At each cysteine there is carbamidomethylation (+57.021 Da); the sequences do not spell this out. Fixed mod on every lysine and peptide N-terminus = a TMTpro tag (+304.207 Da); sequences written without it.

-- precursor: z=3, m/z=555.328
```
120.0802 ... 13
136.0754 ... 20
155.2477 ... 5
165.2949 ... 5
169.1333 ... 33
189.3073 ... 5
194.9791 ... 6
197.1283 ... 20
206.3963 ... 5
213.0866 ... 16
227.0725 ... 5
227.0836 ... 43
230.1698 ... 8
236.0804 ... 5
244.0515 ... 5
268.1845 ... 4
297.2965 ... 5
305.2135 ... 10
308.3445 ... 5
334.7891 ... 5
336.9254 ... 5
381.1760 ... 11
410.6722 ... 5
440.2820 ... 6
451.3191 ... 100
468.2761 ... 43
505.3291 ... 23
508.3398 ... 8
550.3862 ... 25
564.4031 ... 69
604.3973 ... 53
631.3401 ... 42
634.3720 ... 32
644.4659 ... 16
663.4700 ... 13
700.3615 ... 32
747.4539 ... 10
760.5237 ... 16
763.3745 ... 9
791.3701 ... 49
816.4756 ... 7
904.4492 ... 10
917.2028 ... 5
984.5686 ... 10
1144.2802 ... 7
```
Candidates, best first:
#1 YYCLPVLK 99%
Chemical formula: C67[13C]14H128N12[15N]4O18S; Monoisotopic mass: 1662.9664 Da; Explained intensity: 53%; Neutral mass: 1662.962 Da; Cleavage: one end was not made by the enzyme
Labelled peaks: y1 +K (451.3191) | y2 +L (564.4031) | y3 +V (663.4700) | y4 +P (760.5237) | b1 +Y (468.2761) | b2 +Y (631.3401) | b3 +C (791.3701) | b4 +L (904.4492) | a1 (440.2820) | a3 (763.3745) | int(PV-CO) (169.1333) | int(PV) (197.1283) | Imm-Y (136.0754) | tag ion (305.2135)

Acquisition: Cleaved with trypsin. Instrument | Orbitrap Exploris 480. Fragment m/z values are singly charged equivalents where a charge could be assigned, and as recorded otherwise.